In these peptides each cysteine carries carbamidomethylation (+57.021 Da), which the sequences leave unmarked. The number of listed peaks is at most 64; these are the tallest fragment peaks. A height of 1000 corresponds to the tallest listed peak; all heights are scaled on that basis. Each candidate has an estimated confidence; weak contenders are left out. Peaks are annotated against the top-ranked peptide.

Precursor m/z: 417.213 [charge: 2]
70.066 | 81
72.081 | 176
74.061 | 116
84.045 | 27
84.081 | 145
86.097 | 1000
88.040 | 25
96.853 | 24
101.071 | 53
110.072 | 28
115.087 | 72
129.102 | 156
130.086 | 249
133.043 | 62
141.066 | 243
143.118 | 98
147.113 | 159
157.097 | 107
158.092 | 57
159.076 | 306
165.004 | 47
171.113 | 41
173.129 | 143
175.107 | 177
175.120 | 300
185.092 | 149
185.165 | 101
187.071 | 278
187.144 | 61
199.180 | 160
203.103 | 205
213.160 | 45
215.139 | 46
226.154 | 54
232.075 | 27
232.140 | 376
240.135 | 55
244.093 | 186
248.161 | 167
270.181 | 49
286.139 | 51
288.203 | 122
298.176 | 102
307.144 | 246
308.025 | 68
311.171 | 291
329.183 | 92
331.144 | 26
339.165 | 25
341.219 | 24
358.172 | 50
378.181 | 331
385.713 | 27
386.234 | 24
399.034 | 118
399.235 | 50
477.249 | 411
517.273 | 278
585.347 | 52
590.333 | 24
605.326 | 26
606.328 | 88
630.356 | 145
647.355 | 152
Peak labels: y1 +K at 147.11; y2 +C at 307.14; y3 +A at 378.18; y4 +V at 477.25; y5 +L at 590.33; y6 +G at 647.36; b2 +AD at 187.07; b3 +G at 244.09; y1-H2O at 129.10; y1-NH3 at 130.09; b4-H2O at 339.17; a2 at 159.08; int(GL-CO) at 143.12; int(GL) at 171.11; int(LV-CO) at 185.17; int(LV) at 213.16; int(AC) at 232.08; int(GLV) at 270.18; int(DGL) at 286.14; int(VAC) at 331.14; int(GLVA) at 341.22; immonium V at 72.08; immonium K-NH3 at 84.08; immonium L/I at 86.10; immonium D at 88.04; immonium C(cam) at 133.04
Proposed peptides:
  ADGLVACK, 0.99
Modifications: only the fixed ones
Matched intensity: 51%
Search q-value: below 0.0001
Protein's organism: Pseudomonas aeruginosa
Stretches of unproven order: A1-D2

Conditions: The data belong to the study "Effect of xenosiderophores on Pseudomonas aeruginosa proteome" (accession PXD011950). The specimen is from Pseudomonas aeruginosa PAO1. Proteins were digested with trypsin. What were the spectra measured on? Q Exactive.